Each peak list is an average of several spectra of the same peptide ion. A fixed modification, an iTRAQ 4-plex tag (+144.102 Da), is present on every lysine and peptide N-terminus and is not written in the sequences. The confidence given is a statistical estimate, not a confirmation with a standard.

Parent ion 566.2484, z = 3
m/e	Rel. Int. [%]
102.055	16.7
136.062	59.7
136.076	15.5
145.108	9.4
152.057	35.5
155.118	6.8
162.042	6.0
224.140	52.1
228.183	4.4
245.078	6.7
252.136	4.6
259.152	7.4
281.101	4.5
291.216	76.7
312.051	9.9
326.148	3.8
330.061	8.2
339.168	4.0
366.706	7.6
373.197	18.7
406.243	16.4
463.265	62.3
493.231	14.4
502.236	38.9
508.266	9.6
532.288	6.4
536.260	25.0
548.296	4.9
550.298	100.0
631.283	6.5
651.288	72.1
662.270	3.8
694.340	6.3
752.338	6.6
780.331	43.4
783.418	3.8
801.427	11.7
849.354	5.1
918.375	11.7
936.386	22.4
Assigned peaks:
550.298: y4+
291.216: y1+
651.288: b4+
463.265: y3+
780.331: b5+
536.260: b3+
936.386: b7-H3PO4+
373.197: b2+
102.055: E immonium
406.243: y2+
136.076: Y immonium
508.266: a3+
145.108: cleaved tag
366.706: y6-H3PO4++
259.152: b1+
245.078: internal DE
752.338: a5+
532.288: y4-H2O+
849.354: b6-H2O+
Proposed peptides:
* NNYDESS[Phospho]LSGDK - toss-up
* NNYDES[Phospho]SLSGDK - long shot

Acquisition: Source species: Plasmodium falciparum. Fragmented by HCD.